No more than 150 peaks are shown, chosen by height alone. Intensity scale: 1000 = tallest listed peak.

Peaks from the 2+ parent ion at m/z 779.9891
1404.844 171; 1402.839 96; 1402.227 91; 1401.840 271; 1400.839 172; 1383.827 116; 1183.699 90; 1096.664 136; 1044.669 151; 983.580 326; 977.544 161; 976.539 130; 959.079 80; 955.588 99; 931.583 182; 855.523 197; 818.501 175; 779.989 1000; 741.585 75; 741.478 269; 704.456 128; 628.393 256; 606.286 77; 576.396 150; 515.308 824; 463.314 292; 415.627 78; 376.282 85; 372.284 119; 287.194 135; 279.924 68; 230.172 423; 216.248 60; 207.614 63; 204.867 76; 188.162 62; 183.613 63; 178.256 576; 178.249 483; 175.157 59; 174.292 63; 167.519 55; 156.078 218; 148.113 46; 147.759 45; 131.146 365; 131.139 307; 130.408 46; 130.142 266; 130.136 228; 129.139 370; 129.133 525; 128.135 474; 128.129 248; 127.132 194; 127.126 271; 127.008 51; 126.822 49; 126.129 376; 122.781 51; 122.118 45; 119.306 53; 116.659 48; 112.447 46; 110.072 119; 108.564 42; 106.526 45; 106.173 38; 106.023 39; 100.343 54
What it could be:
- (tmt)-GLDILNQISK(tmt) - 0.99
Molecular formula: C64[13C]8H125N15[15N]2O20 | Monoisotopic mass: 1557.9496 Da | Error: +9.0 ppm | Backbone bonds with an ion: 8 of 9 | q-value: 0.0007 | Species: Desulfitobacterium hafniense | Order not shown by the fragments: L2-D3
Peak identities: 376.282 = y1+ | 463.314 = y2+ | 576.396 = y3+ | 704.456 = y4+ | 818.501 = y5+ | 931.583 = y6+ | 1044.669 = y7+ | 287.194 = b1+ | 515.308 = b3+ | 628.393 = b4+ | 741.478 = b5+ | 855.523 = b6+ | 983.580 = b7+ | 1096.664 = b8+ | 1183.699 = b9+ | 372.284 = a2+ | 955.588 = a7+ | 779.989 = parent++ | 230.172 = whole tag | 126.129 = tag reporter | 127.126 = tag reporter | 127.132 = tag reporter | 128.129 = tag reporter | 128.135 = tag reporter | 129.133 = tag reporter | 129.139 = tag reporter | 130.136 = tag reporter | 130.142 = tag reporter | 131.139 = tag reporter | 131.146 = tag reporter

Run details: The specimen is from Desulfitobacterium hafniense DCB-2. Recorded for this sample: strain: DCB-2; material: cells; extract: OFF-Gel peptide fraction; fraction: 03. Protein digestion was performed with trypsin. Note that the data were acquired on Orbitrap Fusion Lumos with HCD fragmentation.